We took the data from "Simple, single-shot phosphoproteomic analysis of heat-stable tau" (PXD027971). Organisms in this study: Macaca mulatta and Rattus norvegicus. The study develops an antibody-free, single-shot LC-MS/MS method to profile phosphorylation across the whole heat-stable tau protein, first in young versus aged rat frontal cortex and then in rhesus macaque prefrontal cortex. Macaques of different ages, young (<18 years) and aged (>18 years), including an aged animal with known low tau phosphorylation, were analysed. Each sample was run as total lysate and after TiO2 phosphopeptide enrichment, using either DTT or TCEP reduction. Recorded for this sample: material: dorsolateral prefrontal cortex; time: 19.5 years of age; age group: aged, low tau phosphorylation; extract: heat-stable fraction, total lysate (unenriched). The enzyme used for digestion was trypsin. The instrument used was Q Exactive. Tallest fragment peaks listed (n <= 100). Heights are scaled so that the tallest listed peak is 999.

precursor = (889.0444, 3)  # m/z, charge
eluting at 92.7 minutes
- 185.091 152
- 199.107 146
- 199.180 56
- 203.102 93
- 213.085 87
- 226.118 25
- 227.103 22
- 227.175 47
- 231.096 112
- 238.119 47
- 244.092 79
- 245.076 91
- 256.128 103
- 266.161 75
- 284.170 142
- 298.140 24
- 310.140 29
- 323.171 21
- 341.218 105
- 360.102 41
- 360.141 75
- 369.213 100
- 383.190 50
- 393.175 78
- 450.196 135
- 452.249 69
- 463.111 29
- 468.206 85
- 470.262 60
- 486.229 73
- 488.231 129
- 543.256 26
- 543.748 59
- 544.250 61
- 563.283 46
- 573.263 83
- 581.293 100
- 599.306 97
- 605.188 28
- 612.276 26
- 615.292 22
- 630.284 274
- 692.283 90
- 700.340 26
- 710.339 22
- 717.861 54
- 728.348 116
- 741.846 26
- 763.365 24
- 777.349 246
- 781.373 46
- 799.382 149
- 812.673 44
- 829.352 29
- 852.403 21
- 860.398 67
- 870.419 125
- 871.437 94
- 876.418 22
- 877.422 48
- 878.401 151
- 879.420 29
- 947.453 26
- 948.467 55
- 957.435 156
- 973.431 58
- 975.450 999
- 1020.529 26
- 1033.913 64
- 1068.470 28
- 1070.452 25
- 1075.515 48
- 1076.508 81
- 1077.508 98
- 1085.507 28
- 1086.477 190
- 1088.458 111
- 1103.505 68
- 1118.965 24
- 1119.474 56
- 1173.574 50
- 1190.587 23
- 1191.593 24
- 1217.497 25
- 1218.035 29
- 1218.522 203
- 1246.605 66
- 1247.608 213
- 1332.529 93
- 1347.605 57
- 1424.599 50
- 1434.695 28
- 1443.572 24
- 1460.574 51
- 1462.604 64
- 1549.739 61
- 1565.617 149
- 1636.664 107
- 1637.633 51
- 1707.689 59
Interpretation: ETPTGLTEEAACDEDQPTFGSSDHK 0.99
Chemical formula: C109H165N29O47S
Calculated monoisotopic mass: 2664.1133 Da
Matched intensity: 63%
Neutral mass: 2664.111 Da
Order not fixed by the main ion series: E1-T2, P3-T4, S21-D23, H24-K25
Ions assigned: 199.107 internal TP, 203.102 a2, 213.085 b2-H2O, 226.118 internal QP, 231.096 b2, 238.119 internal PTG-H2O, 244.092 internal DQ, 245.076 internal DE, 256.128 internal PTG, 266.161 y2-H2O, 284.170 y2, 310.140 b3-H2O, 360.102 internal DED, 360.141 internal TEE, 369.213 internal PTGL, 393.175 internal TFGS, 463.111 internal CDED, 468.206 b5-H2O, 470.262 internal PTGLT, 486.229 b5, 488.231 y9²⁺, 543.256 y10-H2O²⁺, 543.748 y10-NH3²⁺, 544.250 y10-NH3²⁺+i, 573.263 y5, 581.293 b6-H2O, 599.306 b6, 612.276 y6-H2O, 630.284 y6, 700.340 b7, 777.349 y7, 860.398 y8-H2O, 878.401 y8, 957.435 y9-H2O, 975.450 y9, 1033.913 y19²⁺, 1085.507 y10-H2O, 1086.477 y10-NH3, 1103.505 y10, 1118.965 y21²⁺, 1119.474 y21²⁺+i, 1218.035 y23²⁺, 1218.522 y11, 1347.605 y12, 1462.604 y13, 1565.617 y14, 1636.664 y15, 1707.689 y16